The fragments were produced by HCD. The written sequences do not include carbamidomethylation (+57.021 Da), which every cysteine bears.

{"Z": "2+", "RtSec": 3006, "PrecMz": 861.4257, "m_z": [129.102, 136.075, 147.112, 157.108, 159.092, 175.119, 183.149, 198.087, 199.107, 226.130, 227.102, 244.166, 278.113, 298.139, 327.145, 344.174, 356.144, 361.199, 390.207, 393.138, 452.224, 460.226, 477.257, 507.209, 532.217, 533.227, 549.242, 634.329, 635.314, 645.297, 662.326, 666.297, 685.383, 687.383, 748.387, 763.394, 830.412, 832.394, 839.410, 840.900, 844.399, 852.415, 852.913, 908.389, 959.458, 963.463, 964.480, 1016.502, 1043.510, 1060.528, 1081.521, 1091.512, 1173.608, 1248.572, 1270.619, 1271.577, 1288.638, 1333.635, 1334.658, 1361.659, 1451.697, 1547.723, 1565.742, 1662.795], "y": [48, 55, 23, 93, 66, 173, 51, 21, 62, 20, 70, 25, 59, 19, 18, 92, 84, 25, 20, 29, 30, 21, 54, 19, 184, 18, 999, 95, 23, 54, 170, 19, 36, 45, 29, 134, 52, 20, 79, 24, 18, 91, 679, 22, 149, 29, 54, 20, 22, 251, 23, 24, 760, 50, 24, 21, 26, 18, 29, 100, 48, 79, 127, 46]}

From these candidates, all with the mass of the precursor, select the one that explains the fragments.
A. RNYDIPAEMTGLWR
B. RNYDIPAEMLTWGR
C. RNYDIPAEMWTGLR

Candidate A. Matched b and y ions stand at 16 for A, 13 for B and 13 for C.

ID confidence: 99%
Fragment assignments:
y1 +R 175.119
y2 +W 361.199
y6 763.394
y8 +AE 963.463
y9 +P 1060.528
y10 +I 1173.608
y11 +D 1288.638
y12 +Y 1451.697
y13 +N 1565.742
b4 549.242
b5 +I 662.326
b7 +PA 830.412
b8 +E 959.458
b11 +MTG 1248.572
b12 +L 1361.659
b13 +W 1547.723
y1-H2O 157.108
y2-NH3 344.174
y9-NH3 1043.510
y11-H2O 1270.619
b4-NH3 532.217
b5-NH3 645.297
a5 634.329
precursor-H2O(2+) 852.415
precursor-NH3(2+) 852.913
int(NY) 278.113
int(PAE) 298.139
int(NYD) 393.138
Imm-Y 136.075
Imm-W 159.092